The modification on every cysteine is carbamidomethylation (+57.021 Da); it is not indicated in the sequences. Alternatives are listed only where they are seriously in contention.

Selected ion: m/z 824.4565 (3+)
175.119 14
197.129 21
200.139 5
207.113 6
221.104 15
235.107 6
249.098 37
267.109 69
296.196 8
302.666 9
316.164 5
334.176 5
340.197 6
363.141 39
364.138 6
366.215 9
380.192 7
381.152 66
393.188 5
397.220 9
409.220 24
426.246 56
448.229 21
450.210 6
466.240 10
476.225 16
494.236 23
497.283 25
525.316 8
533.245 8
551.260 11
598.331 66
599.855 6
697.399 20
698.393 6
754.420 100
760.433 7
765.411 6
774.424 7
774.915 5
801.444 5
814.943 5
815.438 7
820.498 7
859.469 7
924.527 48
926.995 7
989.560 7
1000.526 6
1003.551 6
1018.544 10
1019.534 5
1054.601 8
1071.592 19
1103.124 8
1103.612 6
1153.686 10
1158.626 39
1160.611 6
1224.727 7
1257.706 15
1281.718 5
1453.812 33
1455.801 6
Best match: EHNIGPNKKPVVSFVAGVTAPPGR
ID confidence: 0.99
Mass error: +1.3 ppm | Backbone bonds with an ion: 14 of 23 | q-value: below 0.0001 | From protein: Succinate--CoA ligase [ADP/GDP-forming] subunit alpha, mitochondrial (EmuJ_001199000, A0A068XYV5) | Position in protein: 251-274 | Observed mass: 2470.348 Da
Fragment ions: y(8) = 754.42, b(2) = 267.11, y(6) = 598.33, b(3) = 381.15, y(4) = 426.25, y(10) = 924.53, y(12) = 1158.63, b(3)-H2O = 363.14, b(2)-H2O = 249.10, y(15) = 1453.81, y(5) = 497.28, y(4)-NH3 = 409.22, b(4) = 494.24, PV internal = 197.13, y(7) = 697.40, y(11) = 1071.59, b(4)-H2O = 476.23, y(1) = 175.12, b(5) = 551.26, a(4) = 466.24, b(9) = 1018.54, GPNK internal = 397.22, PVV internal = 296.20, b(5)-H2O = 533.25, y(22)++ = 1103.12, b(14)++ = 774.42, b(15)-NH3++ = 815.44, y(20)++ = 989.56, b(16)++ = 859.47, SF internal = 235.11, y(7)-H2O++ = 340.20, b(9)-H2O = 1000.53, b(14)-H2O++ = 765.41, SF-CO internal = 207.11, VSF internal = 334.18, b(15)-H2O++ = 814.94, VSF-H2O internal = 316.16

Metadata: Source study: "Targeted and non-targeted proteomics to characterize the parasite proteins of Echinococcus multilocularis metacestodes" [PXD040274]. Species sampled: Echinococcus multilocularis. The sample: material: metacestode vesicle tissue; method: nanoLC C18, Q Exactive, data-dependent label-free. Cleaved with trypsin. Fragmented by HCD.